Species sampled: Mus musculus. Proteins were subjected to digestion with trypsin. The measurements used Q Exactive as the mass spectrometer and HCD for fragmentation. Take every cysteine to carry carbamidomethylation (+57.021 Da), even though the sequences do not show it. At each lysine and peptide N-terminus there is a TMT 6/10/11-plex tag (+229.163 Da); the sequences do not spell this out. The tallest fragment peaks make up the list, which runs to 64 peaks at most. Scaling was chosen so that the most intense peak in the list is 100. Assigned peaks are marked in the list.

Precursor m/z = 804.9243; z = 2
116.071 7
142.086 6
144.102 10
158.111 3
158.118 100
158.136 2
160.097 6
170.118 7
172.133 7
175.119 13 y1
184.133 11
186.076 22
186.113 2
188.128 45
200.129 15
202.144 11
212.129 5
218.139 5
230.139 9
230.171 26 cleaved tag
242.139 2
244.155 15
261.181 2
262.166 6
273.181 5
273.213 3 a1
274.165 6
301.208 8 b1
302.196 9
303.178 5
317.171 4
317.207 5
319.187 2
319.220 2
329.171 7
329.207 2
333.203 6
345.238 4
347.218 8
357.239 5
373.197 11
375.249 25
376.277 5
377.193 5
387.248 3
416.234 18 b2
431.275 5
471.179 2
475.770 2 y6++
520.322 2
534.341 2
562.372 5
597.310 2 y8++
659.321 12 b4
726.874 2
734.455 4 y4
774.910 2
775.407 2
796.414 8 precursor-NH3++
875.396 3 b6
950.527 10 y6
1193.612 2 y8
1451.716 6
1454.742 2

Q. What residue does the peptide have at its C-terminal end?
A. Arginine, i.e. R.

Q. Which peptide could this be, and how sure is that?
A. ADQDSEAMKR
Confidence in the match: 95%
Other contenders: n/a

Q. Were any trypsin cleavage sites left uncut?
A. 1 skipped, after K9.

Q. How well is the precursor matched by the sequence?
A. The calculated m/z comes out at 804.9244, for an error of -0.2 ppm.

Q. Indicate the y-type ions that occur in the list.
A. y1, y4, y6 and y8.

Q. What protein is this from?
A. Talin-1 (Tln1, P26039), residues 2446 to 2455; the same sequence is also encoded elsewhere (other genes: 1).